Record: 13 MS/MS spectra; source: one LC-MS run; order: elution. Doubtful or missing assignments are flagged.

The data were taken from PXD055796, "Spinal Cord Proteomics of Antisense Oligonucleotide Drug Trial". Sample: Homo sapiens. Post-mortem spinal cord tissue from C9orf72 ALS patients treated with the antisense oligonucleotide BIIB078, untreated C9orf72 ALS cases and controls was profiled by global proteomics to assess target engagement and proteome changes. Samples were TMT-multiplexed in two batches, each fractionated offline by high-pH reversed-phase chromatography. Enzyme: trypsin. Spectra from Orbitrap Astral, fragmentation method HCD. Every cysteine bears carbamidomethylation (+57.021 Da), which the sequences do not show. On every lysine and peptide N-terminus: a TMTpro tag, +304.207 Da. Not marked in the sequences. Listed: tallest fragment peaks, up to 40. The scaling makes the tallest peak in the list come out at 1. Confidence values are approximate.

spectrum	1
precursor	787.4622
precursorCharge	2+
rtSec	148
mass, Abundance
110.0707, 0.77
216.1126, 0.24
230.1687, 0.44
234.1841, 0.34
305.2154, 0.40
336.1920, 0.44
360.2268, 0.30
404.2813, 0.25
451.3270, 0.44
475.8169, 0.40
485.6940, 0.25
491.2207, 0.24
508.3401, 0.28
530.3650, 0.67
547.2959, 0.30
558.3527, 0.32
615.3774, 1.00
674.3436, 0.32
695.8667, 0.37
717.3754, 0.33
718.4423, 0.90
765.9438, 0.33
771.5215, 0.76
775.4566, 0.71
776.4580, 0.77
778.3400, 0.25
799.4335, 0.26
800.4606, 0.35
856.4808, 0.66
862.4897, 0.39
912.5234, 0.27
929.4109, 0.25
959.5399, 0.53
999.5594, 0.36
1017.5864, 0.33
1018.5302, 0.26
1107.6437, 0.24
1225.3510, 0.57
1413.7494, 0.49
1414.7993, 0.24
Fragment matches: 305.2154 (tag ion), 451.3270 (y1), 508.3401 (y2), 530.3650 (a3), 558.3527 (b3), 615.3774 (b4), 718.4423 (y4), 775.4566 (y5), 856.4808 (b7), 862.4897 (y6), 959.5399 (y7)
Ranked matches:
#1 GPVGPSGPP[Oxidation]GK - 70%

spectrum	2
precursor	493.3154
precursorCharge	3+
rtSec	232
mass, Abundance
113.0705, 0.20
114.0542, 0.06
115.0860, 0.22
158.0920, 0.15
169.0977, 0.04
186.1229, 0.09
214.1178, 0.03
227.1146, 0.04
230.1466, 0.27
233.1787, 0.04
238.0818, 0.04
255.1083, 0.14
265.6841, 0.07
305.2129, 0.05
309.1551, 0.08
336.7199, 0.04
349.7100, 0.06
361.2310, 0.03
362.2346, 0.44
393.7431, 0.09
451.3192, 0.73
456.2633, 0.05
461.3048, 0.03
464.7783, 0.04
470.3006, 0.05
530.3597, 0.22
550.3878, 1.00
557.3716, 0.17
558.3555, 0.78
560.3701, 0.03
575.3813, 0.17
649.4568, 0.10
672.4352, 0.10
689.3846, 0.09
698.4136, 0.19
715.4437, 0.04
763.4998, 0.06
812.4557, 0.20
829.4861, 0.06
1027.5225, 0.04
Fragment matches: 186.1229 (int NV-28), 214.1178 (int NV), 305.2129 (tag ion), 349.7100 (b4-17^2+), 362.2346 (b1), 451.3192 (y1), 456.2633 (b6-17^2+), 464.7783 (b6^2+), 530.3597 (a3), 550.3878 (y2), 558.3555 (b3), 649.4568 (y3), 698.4136 (b4-17), 715.4437 (b4), 763.4998 (y4), 812.4557 (b5-17), 829.4861 (b5)
Ranked matches:
#1 GPVR[Deamidated]NVVK - 90%

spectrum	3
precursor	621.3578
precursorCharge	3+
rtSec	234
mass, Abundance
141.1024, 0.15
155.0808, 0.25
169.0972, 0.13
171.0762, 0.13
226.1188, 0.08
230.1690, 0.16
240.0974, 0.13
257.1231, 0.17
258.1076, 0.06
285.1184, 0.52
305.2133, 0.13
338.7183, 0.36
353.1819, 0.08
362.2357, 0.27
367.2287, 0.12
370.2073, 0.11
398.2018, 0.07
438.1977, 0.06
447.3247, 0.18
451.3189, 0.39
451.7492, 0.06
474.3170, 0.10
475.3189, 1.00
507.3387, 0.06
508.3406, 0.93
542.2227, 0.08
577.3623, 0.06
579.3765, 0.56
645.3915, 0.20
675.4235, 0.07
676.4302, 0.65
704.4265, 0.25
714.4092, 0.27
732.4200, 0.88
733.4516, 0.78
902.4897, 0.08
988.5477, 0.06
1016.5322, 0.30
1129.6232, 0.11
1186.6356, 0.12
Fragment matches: 141.1024 (int PA-28), 155.0808 (int GP), 169.0972 (int PA), 171.0762 (int P[Oxidation]G), 226.1188 (int GPA), 240.0974 (int P[Oxidation]GS-18), 258.1076 (int P[Oxidation]GS), 285.1184 (int P[Oxidation]GN), 305.2133 (tag ion), 338.7183 (y4^2+), 362.2357 (b1), 367.2287 (y5^2+), 398.2018 (int P[Oxidation]GNI), 447.3247 (a2), 451.3189 (y1), 475.3189 (b2), 508.3406 (y2), 542.2227 (int P[Oxidation]GSP[Oxidation]GN), 579.3765 (y3), 645.3915 (b4), 676.4302 (y4), 704.4265 (a5), 714.4092 (b5-18), 732.4200 (b5), 733.4516 (y5), 902.4897 (b7), 1016.5322 (b8), 1129.6232 (b9), 1186.6356 (b10)
Ranked matches:
#1 GLP[Oxidation]GSP[Oxidation]GNIGPAGK - 75%

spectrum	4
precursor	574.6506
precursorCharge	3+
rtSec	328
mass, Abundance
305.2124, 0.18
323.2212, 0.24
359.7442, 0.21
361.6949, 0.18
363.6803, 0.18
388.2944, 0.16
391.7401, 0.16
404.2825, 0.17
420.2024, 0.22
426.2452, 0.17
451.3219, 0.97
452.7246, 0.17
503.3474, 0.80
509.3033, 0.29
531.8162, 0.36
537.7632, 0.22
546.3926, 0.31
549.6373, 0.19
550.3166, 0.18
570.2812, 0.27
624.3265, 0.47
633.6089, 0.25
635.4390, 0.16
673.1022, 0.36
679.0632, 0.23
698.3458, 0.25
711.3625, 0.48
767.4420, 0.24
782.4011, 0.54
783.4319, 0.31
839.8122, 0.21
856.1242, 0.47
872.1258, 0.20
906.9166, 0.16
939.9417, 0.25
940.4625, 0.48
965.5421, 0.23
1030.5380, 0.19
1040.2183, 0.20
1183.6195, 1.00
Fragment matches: 305.2124 (tag ion), 359.7442 (y4-64^2+), 391.7401 (y4^2+), 426.2452 (y5-18^2+), 451.3219 (y1), 509.3033 (b2), 546.3926 (y2-18), 624.3265 (b3), 635.4390 (y3), 711.3625 (b4), 782.4011 (b5), 940.4625 (b7)
Ranked matches:
#1 FGDSAASM[Oxidation]AIK - 99%

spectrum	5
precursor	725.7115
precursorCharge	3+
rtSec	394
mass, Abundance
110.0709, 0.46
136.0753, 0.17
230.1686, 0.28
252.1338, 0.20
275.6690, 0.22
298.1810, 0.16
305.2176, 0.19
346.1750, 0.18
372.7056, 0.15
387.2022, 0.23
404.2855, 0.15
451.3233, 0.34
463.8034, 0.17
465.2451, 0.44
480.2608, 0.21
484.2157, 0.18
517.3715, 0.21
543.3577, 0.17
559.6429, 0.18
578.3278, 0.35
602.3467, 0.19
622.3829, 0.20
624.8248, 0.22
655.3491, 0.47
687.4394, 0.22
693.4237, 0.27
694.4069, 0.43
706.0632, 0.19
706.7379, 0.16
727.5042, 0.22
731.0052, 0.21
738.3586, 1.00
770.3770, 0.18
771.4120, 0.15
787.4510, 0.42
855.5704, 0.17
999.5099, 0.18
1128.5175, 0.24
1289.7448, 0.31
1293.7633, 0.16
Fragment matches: 136.0753 (immonium Y), 252.1338 (int PPG), 451.3233 (y1), 465.2451 (b1), 578.3278 (b2), 694.4069 (y3), 738.3586 (b3)
Ranked matches:
#1 CICPPGYSLQNEK picked at isotope +1 - 50%

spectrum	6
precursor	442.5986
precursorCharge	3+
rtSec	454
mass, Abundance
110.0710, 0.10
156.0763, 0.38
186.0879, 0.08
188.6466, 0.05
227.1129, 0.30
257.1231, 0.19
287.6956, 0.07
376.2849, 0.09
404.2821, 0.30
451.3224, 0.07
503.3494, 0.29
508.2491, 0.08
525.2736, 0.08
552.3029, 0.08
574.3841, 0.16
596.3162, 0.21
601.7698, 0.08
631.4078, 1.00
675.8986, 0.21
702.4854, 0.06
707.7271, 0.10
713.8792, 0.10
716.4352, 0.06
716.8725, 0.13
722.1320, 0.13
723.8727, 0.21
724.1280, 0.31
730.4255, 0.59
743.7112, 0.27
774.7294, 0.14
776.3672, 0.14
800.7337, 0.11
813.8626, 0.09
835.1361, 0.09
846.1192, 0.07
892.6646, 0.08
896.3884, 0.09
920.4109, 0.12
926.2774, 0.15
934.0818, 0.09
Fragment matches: 110.0710 (immonium H), 156.0763 (y1), 186.0879 (int AN), 227.1129 (y2), 257.1231 (int ANA), 376.2849 (a1), 404.2821 (b1), 503.3494 (b2), 508.2491 (y5-17), 525.2736 (y5), 574.3841 (b3), 596.3162 (y6), 631.4078 (b4)
Ranked matches:
#1 VVAGVANALAH - 99%

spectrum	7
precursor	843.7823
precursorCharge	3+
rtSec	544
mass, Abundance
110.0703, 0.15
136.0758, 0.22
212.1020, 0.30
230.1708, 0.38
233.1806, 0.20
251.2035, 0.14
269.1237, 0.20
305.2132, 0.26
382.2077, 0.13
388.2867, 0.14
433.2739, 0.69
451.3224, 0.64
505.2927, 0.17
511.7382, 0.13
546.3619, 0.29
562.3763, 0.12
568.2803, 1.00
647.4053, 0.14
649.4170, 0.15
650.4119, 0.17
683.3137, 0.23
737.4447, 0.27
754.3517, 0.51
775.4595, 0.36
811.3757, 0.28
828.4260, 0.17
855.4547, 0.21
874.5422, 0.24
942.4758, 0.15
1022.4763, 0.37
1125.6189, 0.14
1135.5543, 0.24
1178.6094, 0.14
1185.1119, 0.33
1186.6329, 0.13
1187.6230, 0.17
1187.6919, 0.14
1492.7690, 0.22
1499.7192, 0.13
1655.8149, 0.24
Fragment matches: 269.1237 (int GPN), 305.2132 (tag ion), 382.2077 (int GPNL), 451.3224 (y1), 650.4119 (y3), 683.3137 (b3), 737.4447 (y4), 754.3517 (b4), 811.3757 (b5), 1022.4763 (b7), 1135.5543 (b8)
Ranked matches:
#1 CSMAGPNLIAIGSSESAQK - 90%

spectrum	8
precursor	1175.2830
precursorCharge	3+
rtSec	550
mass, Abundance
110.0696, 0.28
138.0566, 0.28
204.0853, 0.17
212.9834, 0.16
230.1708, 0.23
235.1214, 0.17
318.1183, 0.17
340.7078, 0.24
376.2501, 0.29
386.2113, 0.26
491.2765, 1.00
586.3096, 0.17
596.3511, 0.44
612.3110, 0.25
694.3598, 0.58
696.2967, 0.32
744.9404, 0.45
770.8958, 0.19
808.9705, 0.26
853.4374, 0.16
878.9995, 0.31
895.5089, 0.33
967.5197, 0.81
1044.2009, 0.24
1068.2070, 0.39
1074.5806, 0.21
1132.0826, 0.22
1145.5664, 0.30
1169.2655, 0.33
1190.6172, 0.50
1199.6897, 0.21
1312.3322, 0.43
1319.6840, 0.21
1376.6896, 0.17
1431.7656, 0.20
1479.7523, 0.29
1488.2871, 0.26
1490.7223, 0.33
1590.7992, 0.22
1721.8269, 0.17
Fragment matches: 376.2501 (b1), 386.2113 (y3), 491.2765 (b2), 596.3511 (b6^2+), 612.3110 (int PTVQW), 694.3598 (y6), 744.9404 (b9^2+), 808.9705 (b10^2+), 967.5197 (b12^2+), 1169.2655 (precursor-17^3+), 1190.6172 (y11), 1319.6840 (y12), 1376.6896 (y13), 1479.7523 (y24-17^2+), 1488.2871 (y24^2+), 1490.7223 (y14)
Ranked matches:
#1 AN[Deamidated]GNPKPTVQWMVNGEPLQSAPPNPNR picked at isotope +1 - 90%

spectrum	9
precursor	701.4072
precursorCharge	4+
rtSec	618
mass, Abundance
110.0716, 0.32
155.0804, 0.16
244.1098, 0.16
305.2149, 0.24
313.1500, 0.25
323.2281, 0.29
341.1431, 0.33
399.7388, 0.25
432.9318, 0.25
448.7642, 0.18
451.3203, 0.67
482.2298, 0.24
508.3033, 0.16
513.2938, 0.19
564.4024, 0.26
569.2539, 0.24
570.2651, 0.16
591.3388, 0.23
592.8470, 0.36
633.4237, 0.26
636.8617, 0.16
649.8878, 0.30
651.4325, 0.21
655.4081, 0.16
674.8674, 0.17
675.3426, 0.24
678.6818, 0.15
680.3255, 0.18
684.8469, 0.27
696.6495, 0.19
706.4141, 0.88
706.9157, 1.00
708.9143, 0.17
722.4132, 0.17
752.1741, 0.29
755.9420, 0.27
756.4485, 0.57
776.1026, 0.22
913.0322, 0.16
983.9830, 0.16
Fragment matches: 305.2149 (tag ion), 341.1431 (int PGGE), 451.3203 (y1), 564.4024 (y2), 569.2539 (int PGGEID), 592.8470 (b5^2+), 633.4237 (y3-18), 636.8617 (y10-18^2+), 651.4325 (y3), 696.6495 (precursor-17^4+), 706.4141 (b7^2+), 706.9157 (b7^2+ 13C), 755.9420 (b8^2+), 756.4485 (b8^2+ 13C)
Ranked matches:
#1 KQGFDLNVPGGEIDASLK picked at isotope +2 - 90%

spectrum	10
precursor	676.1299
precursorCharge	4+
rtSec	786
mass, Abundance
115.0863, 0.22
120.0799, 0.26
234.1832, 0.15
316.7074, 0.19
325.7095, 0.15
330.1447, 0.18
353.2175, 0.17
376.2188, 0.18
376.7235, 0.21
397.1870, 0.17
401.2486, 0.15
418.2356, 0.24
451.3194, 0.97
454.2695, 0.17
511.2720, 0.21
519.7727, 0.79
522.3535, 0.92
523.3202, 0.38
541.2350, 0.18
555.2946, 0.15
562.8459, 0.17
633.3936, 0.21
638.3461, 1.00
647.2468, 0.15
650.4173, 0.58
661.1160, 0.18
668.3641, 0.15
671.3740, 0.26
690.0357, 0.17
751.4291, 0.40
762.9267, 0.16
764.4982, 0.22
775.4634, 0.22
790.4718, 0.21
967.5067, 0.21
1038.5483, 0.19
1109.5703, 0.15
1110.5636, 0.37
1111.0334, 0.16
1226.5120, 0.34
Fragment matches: 120.0799 (immonium F), 451.3194 (y1), 638.3461 (b3), 671.3740 (precursor-18^4+), 751.4291 (b4), 967.5067 (b6), 1038.5483 (b7), 1109.5703 (b8)
Ranked matches:
#1 FEGISEAASKEYSLEK picked at isotope +1 - 75%

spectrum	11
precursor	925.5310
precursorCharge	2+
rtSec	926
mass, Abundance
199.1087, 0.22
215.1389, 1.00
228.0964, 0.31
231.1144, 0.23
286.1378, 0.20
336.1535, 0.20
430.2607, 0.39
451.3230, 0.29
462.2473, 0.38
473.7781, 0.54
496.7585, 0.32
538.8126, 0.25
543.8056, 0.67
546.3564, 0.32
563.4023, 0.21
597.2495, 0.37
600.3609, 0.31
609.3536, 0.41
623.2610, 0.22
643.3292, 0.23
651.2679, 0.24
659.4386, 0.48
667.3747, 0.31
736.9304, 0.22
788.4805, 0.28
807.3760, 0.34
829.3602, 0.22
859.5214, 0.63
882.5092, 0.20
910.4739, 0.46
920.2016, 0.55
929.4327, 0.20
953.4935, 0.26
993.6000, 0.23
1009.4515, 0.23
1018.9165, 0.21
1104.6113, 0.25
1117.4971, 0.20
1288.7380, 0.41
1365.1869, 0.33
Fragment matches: 215.1389 (y2), 546.3564 (b3), 659.4386 (b4), 788.4805 (b5), 859.5214 (b6), 1104.6113 (b9), 1288.7380 (b11)
Ranked matches:
#1 VAALEASGTLAALYPV - 90%

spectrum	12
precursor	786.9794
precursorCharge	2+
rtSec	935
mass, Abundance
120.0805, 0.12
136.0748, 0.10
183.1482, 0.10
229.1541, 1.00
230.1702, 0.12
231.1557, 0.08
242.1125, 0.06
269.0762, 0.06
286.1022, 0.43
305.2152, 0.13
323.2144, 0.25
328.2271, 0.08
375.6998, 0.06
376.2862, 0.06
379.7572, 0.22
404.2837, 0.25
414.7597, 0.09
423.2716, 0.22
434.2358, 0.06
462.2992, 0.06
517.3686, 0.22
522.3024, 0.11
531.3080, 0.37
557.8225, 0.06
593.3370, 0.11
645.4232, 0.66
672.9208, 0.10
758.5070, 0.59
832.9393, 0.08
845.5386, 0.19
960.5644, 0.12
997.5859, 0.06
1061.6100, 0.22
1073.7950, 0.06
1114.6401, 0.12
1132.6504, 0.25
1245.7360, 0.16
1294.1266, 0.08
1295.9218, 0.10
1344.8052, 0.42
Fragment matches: 229.1541 (y2), 305.2152 (tag ion), 376.2862 (a1), 404.2837 (b1), 517.3686 (b2), 645.4232 (b3), 758.5070 (b4), 845.5386 (b5), 960.5644 (b6), 1061.6100 (b7), 1114.6401 (b8-18), 1132.6504 (b8), 1245.7360 (b9), 1344.8052 (b10)
Ranked matches:
#1 VLQLSDTAIVPI - 99%

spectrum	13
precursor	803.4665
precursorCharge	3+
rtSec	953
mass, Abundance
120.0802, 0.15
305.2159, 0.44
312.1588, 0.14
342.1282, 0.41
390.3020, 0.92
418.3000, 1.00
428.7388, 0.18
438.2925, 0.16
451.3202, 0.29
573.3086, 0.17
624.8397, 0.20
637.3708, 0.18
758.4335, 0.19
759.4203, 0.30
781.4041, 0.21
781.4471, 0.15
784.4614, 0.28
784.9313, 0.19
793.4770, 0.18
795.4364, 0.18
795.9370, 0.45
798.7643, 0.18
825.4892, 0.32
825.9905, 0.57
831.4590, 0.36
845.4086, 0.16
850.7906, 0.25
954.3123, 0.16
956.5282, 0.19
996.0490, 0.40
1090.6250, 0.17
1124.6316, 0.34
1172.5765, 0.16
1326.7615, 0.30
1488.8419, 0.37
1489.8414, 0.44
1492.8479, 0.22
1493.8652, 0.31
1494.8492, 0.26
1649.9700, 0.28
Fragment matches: 305.2159 (tag ion), 342.1282 (int PED), 390.3020 (a1), 418.3000 (b1), 451.3202 (y1), 759.4203 (b4), 825.4892 (y13^2+), 825.9905 (y13^2+ 13C), 956.5282 (y6), 996.0490 (y16^2+), 1326.7615 (y10), 1649.9700 (y13)
Ranked matches:
#1 LPEDPLLSGLLDSPALK + a sodium ion in place of a proton (+21.982 Da) (site open) - 40%